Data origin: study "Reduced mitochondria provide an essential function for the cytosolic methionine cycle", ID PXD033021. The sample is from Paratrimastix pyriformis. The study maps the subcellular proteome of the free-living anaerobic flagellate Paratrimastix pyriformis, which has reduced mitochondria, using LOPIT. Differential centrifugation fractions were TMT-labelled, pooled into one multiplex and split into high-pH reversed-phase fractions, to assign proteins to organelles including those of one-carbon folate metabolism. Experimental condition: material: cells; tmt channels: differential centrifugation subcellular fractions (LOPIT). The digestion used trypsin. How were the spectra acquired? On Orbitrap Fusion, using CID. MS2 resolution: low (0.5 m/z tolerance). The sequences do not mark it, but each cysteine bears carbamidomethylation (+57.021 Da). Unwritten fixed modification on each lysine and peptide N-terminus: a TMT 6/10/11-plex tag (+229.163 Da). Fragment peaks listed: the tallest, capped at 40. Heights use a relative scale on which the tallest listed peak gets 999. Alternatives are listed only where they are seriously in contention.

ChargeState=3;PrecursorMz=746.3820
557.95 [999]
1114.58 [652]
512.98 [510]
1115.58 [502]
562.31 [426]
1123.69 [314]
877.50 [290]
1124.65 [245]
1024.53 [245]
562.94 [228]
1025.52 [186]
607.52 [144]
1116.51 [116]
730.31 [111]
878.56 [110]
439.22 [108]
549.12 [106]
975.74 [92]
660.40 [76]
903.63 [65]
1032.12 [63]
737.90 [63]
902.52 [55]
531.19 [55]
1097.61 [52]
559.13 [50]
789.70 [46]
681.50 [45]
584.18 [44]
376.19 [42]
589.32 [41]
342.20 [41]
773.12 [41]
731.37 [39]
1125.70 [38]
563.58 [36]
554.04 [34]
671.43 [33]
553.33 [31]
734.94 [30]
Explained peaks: 439.22 is b(6) 2+ | 512.98 is b(7) 2+ | 531.19 is y(4) | 549.12 is y(9)-H2O 2+ or y(9)-NH3 2+ | 553.33 is b(8)-H2O 2+ | 557.95 is y(9) 2+ | 562.31 is b(8) 2+ | 607.52 is y(10) 2+ | 660.40 is y(5) | 730.31 is b(5) | 731.37 is b(5) M+1 | 877.50 is b(6) | 878.56 is b(6) M+1 | 902.52 is y(7) | 975.74 is b(15) 2+ | 1024.53 is b(7) | 1025.52 is b(7) M+1 | 1032.12 is b(16) 2+ | 1097.61 is y(9)-NH3 | 1114.58 is y(9) | 1115.58 is y(9) M+1 | 1123.69 is b(8) | 1124.65 is b(8) M+1
Top hit: LSNGEFFVPDELENELR 99%
Modified residues: only the fixed ones; Formula: C97[13C]4H154N23[15N]O33; Monoisotopic mass: 2236.1215 Da; Explained intensity: 85%; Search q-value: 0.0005; Measured neutral mass: 2236.124 Da; Order not shown by the fragments: L1-E5, P9-D10, E11-L12, N14-E15